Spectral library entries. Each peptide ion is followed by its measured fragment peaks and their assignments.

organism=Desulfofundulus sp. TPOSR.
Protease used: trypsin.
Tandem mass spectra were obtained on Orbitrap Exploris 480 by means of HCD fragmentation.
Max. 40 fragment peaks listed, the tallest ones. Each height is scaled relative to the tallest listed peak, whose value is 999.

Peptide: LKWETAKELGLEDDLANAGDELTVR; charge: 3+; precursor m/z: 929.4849
129.103 999
175.121 85 y1
242.188 335 b2
375.237 105 y3
428.267 112 b3
488.319 97 y4
617.365 208 y5
729.400 130 b6
732.398 104 y6
757.405 100 b13++
789.414 852 y7
791.426 79
806.415 96 b14-NH3++
814.918 535 b14++
857.465 178
857.955 79
860.453 507 y8
871.460 119 b15++
906.981 115 b16++
911.482 116
923.818 117 precursor-NH3+++
924.139 152
957.479 101 y9-NH3
964.004 78 b17++
974.494 888 y9
986.500 82
999.510 96 b18++
1000.030 102
1028.528 133
1045.532 750 y10
1056.516 111 y20-NH3++
1099.616 109 b9
1158.623 158 y11
1264.617 127 y23-NH3++
1269.725 94 b11
1273.135 178 y23++
1273.633 483 y12
1387.667 89
1388.657 239 y13
1518.729 78
Match confidence: 0.99